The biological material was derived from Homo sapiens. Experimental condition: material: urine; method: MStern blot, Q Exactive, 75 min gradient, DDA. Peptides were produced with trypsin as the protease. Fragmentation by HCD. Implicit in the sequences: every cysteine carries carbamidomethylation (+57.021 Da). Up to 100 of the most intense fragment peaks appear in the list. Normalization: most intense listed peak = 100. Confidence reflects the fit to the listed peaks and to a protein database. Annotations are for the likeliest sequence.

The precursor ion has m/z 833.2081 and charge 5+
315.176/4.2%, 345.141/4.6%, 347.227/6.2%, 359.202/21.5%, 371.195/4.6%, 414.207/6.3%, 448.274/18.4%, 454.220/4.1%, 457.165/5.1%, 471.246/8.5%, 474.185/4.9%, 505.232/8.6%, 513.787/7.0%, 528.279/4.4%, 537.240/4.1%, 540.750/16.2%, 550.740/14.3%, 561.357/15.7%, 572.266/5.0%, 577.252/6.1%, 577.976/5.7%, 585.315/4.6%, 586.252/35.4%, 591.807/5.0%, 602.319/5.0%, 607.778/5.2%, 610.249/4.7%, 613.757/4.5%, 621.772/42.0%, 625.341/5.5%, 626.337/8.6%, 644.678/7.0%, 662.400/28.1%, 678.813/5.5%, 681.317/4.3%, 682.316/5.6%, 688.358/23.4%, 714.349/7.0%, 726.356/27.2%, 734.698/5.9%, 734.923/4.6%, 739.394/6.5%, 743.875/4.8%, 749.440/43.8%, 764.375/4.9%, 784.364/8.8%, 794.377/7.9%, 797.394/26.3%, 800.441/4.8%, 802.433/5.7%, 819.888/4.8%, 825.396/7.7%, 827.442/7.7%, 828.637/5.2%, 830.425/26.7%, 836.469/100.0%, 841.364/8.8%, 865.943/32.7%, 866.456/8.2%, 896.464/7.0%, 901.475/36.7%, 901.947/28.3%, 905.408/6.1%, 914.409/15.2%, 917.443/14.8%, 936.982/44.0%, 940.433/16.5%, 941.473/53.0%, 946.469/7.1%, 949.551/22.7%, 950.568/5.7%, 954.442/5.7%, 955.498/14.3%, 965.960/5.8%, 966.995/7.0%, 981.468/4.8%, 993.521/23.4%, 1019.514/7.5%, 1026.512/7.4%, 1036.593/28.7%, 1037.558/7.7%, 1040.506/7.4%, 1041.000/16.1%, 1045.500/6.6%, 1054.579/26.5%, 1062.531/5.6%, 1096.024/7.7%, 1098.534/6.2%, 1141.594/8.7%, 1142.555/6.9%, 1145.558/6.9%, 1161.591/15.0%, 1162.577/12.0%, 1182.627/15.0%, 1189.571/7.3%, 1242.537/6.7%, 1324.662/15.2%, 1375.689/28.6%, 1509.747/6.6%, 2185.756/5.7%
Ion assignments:
345.141: SQE internal
347.227: y3
414.207: b3
448.274: y4
471.246: b8^2+
561.357: y5
591.807: b10^2+
626.337: b11-H2O^2+
662.400: y6
749.440: y7
764.375: b14^2+
819.888: b15-NH3^2+
836.469: y8
941.473: b8
949.551: y9
954.442: b26^3+
1036.593: y10
1037.558: b9-NH3
1041.000: precursor^4+
1045.500: y19^2+
1054.579: b9
1096.024: y20^2+
1145.558: y21^2+
1182.627: b10
1509.747: b14-H2O
Peptide candidates:
1. VQWKVDNALQSGNSQESVTEQDSKDSTYSLSSTLTLSK with an M+1 precursor	85%
Modified residues: none
Chemical formula: C175H282N48O69
Calculated monoisotopic mass: 4160.0033 Da
Backbone bonds with an ion: 17 of 37
Precursor neutral mass: 4161.004 Da (M+1 peak)